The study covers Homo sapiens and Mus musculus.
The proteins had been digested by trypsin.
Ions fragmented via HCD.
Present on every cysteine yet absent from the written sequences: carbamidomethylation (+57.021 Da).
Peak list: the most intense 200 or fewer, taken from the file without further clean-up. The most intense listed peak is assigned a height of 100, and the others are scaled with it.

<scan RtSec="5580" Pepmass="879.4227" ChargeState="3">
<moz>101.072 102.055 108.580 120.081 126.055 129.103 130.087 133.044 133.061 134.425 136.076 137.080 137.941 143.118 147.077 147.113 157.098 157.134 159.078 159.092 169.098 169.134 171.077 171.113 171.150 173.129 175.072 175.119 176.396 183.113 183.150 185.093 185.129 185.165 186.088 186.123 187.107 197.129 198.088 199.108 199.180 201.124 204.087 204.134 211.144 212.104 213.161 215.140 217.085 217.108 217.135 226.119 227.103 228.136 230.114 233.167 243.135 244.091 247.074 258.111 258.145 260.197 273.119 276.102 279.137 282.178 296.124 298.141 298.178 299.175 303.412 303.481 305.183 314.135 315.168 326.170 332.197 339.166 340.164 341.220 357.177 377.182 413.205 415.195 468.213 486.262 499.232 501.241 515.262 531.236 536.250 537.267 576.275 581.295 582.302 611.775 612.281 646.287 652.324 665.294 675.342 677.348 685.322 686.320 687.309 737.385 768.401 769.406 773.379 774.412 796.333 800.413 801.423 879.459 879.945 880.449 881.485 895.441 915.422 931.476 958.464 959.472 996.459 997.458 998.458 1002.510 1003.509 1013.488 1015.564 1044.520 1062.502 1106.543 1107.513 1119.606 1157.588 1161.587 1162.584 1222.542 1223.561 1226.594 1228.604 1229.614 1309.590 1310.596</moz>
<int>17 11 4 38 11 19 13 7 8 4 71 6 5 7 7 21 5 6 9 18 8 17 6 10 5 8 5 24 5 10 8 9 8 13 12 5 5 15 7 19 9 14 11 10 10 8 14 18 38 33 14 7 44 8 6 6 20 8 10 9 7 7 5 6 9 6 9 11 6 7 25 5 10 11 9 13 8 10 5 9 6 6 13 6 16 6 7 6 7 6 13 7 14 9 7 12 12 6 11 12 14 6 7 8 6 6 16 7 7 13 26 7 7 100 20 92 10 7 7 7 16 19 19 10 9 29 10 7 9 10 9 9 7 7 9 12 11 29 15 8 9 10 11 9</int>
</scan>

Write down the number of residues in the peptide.
It has 24 residues.

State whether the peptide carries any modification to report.
Nope.

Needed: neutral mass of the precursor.
2635.246 Da, obtained as 3 × (m/z − 1.00728).

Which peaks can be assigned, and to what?
147.113 (y1 +K) | 204.134 (y2 +G) | 305.183 (y3 +T) | 536.250 (y5 +CA) | 665.294 (y6 +E) | 796.333 (y7 +M) | 996.459 (y9 +SI) | 1222.542 (y11 +PE) | 611.775 (y11(2+)) | 1309.590 (y12 +S) | 171.113 (b2 +LG) | 768.401 (b7) | 931.476 (b8 +Y) | 1002.510 (b9 +A) | 1228.604 (b11 +PE) | 129.103 (y1-H2O) | 130.087 (y1-NH3) | 186.123 (y2-H2O) | 187.107 (y2-NH3) | 646.287 (y12-H2O(2+)) | 143.118 (a2) | 212.104 (internal ATG-H2O) | 230.114 (internal ATG) | 296.124 (internal SPE-H2O) | 298.141 (internal APE) | 314.135 (internal SPE) | 326.170 (internal PEV) | 341.220 (internal LQV) | 413.205 (internal PEVS) | 499.232 (internal PCLQ) | 101.072 (immonium Q) | 102.055 (immonium E) | 133.044 (immonium C(cam)) | 136.076 (immonium Y) | 137.080 (immonium Y 13C) | 612.281 (y11(2+) 13C) | 769.406 (b7 13C) | 997.458 (y9 13C) | 998.458 (y9 13C2) | 1003.509 (b9 13C) | 1229.614 (b11 13C) | 1310.596 (y12 13C)

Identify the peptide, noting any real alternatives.
#1 LGPCLQVYAPEVSPESIMECATGK: 0.99

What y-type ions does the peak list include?
y1, y2, y3, y5, y6, y7, y9, y11 and y12.

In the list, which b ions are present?
b2, b7, b8, b9 and b11.